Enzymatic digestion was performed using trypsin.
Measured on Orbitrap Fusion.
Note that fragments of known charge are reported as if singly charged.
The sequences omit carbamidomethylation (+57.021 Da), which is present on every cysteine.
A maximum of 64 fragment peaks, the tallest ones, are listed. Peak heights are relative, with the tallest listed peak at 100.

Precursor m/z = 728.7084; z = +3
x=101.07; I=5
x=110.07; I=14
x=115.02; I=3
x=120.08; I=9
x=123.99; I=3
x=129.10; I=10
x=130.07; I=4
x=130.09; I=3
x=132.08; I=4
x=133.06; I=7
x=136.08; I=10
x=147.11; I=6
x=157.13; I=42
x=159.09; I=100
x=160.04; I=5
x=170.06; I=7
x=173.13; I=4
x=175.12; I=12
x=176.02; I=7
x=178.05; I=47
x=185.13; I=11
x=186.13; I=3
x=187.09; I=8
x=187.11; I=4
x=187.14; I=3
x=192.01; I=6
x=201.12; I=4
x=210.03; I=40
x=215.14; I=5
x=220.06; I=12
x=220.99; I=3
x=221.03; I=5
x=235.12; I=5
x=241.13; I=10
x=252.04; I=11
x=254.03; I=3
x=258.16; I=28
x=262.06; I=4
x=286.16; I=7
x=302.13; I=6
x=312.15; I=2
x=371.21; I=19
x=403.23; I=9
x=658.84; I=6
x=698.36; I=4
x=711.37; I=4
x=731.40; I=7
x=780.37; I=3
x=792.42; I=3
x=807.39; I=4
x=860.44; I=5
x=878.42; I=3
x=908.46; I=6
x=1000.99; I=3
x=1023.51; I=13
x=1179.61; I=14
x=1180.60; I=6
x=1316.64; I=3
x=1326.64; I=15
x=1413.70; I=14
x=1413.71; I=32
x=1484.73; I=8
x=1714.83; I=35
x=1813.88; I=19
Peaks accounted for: y1 +R 175.12, y3 +VE 403.23, y6 +TQV 731.40, y7 +E 860.44, y8 +Y 1023.51, y10 +GV 1179.61, y11 +H 1316.64, y11++ 658.84, y12 +P 1413.71, y13 +A 1484.73, y14++ +E 807.39, y15 +T 1714.83, y16 +V 1813.88, b2 +AL 185.13, b3 +W 371.21, y2-H2O 286.16, y12-H2O++ 698.36, a2 157.13, int VT-CO 173.13, int VT 201.12, int PH 235.12, int TEA 302.13, Imm-Q 101.07, Imm-H 110.07, Imm-Y 136.08, Imm-W 159.09
Top hit: ALWVTEAPHGVYETQVVER [0.99]
Calculated mass: 2183.1011 Da
Share of listed intensity explained: 56%
Cleavages seen: 13 of 18
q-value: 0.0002
Order not fixed by the main ion series: A1-L2, G10-V11, T14-V16, V17-E18